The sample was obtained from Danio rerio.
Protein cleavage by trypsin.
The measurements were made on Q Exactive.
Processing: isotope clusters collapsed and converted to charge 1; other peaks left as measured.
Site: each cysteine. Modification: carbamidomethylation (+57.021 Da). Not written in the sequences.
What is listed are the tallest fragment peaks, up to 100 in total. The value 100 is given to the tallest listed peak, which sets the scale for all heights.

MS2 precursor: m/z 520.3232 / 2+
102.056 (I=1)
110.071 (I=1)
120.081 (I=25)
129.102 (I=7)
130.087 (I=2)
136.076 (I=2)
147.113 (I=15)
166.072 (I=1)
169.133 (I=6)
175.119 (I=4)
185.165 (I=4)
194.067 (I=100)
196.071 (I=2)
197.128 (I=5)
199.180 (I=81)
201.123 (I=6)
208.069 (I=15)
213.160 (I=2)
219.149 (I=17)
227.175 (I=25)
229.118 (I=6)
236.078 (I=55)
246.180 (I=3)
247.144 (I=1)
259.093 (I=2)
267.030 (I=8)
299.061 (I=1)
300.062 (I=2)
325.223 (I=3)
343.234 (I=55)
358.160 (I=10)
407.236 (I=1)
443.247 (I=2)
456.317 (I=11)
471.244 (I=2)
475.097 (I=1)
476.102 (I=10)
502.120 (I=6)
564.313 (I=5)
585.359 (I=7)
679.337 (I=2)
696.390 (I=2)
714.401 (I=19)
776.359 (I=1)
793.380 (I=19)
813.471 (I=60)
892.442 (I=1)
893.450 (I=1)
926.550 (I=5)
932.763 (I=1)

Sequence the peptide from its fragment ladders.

The precursor at m/z 520.3232 with charge 2+ has a neutral mass of 1038.632 Da.

Here is the y series, read from the C-terminus and starting from water plus a proton (19.018):
y1 147.113: +128.095 = K
y2 246.180: +99.067 = V
y3 343.234: +97.054 = P
y4 456.317: +113.083 = L/I
y5 585.359: +129.042 = E
y6 714.401: +129.042 = E
y7 813.471: +99.070 = V
y8 926.550: +113.079 = L/I
Gap between the last y ion and the whole peptide (MH+): 113.09 = L/I

Match = LIVEELPVK, mass (calc.) = 1038.632 Da. These steps cannot tell L from I.

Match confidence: secure, 99%
Labelled peaks: Imm-E = 102.056 | y1-H2O = 129.102 | y1-NH3 = 130.087 | y1 = 147.113 | internal PV-CO = 169.133 | internal IV-CO = 185.165 | internal PV = 197.128 | a2 = 199.180 | internal VE-CO = 201.123 | internal IV = 213.160 | b2 = 227.175 | internal VE = 229.118 | y2 = 246.180 | internal EE = 259.093 | y3-H2O = 325.223 | y3 = 343.234 | internal VEE = 358.160 | y7^2+ = 407.236 | y4 = 456.317 | internal IVEE = 471.244 | y5 = 585.359 | y6-H2O = 696.390 | y6 = 714.401 | y7 = 813.471 | y8 = 926.550